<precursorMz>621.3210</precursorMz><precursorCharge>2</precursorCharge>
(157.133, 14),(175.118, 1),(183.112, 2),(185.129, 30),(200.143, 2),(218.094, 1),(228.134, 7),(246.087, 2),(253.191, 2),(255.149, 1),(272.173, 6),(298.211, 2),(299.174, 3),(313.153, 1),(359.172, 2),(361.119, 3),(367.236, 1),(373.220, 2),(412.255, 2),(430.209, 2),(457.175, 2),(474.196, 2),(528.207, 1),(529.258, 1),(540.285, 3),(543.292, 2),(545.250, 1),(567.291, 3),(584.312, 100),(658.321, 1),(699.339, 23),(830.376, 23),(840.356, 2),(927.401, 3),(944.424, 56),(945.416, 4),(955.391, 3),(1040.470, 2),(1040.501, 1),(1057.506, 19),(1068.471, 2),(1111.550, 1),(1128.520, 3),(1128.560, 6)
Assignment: IAINMDPNTPR - 0.99
Modified residues: none
Formula: C52H88N16O17S
Calculated monoisotopic mass: 1240.6234 Da
Precursor error: +3.3 ppm
Explained intensity: 89%
Residues the ladder does not order: P7-N8
Peak labels:
* 175.12 = y1 +R
* 272.17 = y2 +P
* 373.22 = y3 +T
* 584.31 = y5 +PN
* 699.34 = y6 +D
* 830.38 = y7 +M
* 944.42 = y8 +N
* 1057.51 = y9 +I
* 529.26 = y9++
* 1128.56 = y10 +A
* 185.13 = b2 +IA
* 298.21 = b3 +I
* 412.26 = b4 +N
* 543.29 = b5 +M
* 658.32 = b6 +D
* 255.15 = y2-NH3
* 567.29 = y5-NH3
* 927.40 = y8-NH3
* 1040.47 = y9-NH3
* 157.13 = a2
* 228.13 = IN internal
* 359.17 = INM internal
* 361.12 = NMD internal
* 430.21 = AINM internal

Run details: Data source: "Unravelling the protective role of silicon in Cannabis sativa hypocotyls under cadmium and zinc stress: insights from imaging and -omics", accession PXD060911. The sample was sourced from Cannabis sativa. The study asks how cadmium and zinc stress affect bast fibre formation in young hemp hypocotyls, and whether silicon protects against them. Plants were grown as control, silicon alone, cadmium, cadmium plus silicon, zinc, and zinc plus silicon, with 4 biological replicates each. Hypocotyl cell wall proteins were extracted in fractions and analysed by proteomics alongside microscopy. Experimental condition: material: hypocotyl; treatment: cadmium + silicon. enzyme=trypsin. The instrument in this experiment was TripleTOF 6600; ions were fragmented by CID.